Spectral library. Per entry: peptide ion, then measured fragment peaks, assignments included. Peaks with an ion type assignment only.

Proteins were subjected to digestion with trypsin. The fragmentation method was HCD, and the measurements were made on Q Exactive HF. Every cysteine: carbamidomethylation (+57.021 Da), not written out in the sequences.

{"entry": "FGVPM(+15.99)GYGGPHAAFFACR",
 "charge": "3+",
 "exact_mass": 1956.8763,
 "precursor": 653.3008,
 "x": [136.076, 175.119, 177.102, 205.097, 552.248, 595.779, 700.324, 705.822, 771.360, 795.867, 827.866, 842.395, 979.460, 1076.508, 1133.527, 1190.549, 1191.552],
 "relInt": [69, 46, 11, 65, 47, 31, 61, 60, 88, 83, 40, 100, 20, 29, 18, 25, 26],
 "annotation": ["imm Y", "y1", "a2", "b2", "y15^3", "y11^2", "y5", "y13^2", "y6", "y15-64^2", "y15^2", "y7", "y8", "y9", "y10", "y11", "y11 isotope"]}
Estimated confidence: secure

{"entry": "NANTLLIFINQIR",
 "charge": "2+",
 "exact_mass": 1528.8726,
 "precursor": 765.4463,
 "x": [120.081, 158.092, 175.119, 186.088, 199.181, 216.098, 227.176, 243.108, 340.259, 383.166, 401.179, 530.305, 643.390, 790.456, 903.546, 1016.625],
 "relInt": [100, 23, 38, 38, 27, 12, 30, 11, 22, 10, 14, 13, 12, 83, 75, 83],
 "annotation": ["imm F", "a2", "y1", "b2", "internal LL-28", "internal NT", "internal LL", "internal NQ", "internal LLI", "b4-18", "b4", "y4", "y5", "y6", "y7", "y8"]}
Estimated confidence: secure